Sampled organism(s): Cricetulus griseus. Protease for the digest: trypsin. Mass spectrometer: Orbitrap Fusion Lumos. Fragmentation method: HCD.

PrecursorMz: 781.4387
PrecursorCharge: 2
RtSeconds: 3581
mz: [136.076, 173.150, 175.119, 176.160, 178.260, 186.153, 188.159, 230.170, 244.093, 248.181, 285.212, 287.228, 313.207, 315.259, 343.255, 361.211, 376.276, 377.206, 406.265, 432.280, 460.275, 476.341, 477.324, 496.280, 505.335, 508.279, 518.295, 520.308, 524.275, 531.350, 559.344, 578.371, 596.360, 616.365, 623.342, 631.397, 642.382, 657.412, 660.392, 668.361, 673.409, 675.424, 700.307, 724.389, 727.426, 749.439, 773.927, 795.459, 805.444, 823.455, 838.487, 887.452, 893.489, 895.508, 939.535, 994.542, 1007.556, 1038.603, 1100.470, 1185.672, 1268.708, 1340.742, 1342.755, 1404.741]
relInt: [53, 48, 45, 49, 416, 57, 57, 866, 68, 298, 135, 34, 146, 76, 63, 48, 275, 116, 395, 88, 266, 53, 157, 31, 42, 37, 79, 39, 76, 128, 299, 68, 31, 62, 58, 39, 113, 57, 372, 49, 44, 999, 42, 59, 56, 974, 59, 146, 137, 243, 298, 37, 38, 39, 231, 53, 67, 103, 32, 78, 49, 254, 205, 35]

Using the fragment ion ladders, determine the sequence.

For precursor m/z 781.4387 and charge 2+: neutral mass 1560.863 Da.

y ladder (C-terminus first), start = water + proton (19.018):
y1 376.276: +357.258 = K(+229.16)
y2 477.324: +101.048 = T
y3 578.371: +101.047 = T
y4 675.424: +97.053 = P
y5 838.487: +163.063 = Y
y6 939.535: +101.048 = T
y7 1038.603: +99.068 = V
y8 1185.672: +147.069 = F
From the final y ion to the whole peptide (MH+): 376.20 = M(+15.99) with the terminal +229.16

b ions in order from the N-terminus, measured from a proton (1.007):
b1 377.206: +376.199 = M(+15.99) with the terminal +229.16
b2 524.275: +147.069 = F
b3 623.342: +99.067 = V
b4 724.389: +101.047 = T
b5 887.452: +163.063 = Y

Peptide matched to the spectrum: [+229.1629]-M[+15.9949]FVTYPTTK[+229.1629], computed mass 1560.863 Da.

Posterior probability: 0.99
Fragment annotation: [(136.076, "Imm-Y"), (230.170, "cleaved tag"), (376.276, "y1+"), (377.206, "b1+"), (460.275, "b2-CH4SO+"), (477.324, "y2+"), (496.280, "a2+"), (524.275, "b2+"), (559.344, "b3-CH4SO+"), (578.371, "y3+"), (623.342, "b3+"), (657.412, "y4-H2O+"), (660.392, "b4-CH4SO+"), (675.424, "y4+"), (724.389, "b4+"), (749.439, "p-CH4SO++"), (823.455, "b5-CH4SO+"), (838.487, "y5+"), (887.452, "b5+"), (939.535, "y6+"), (1038.603, "y7+"), (1185.672, "y8+")]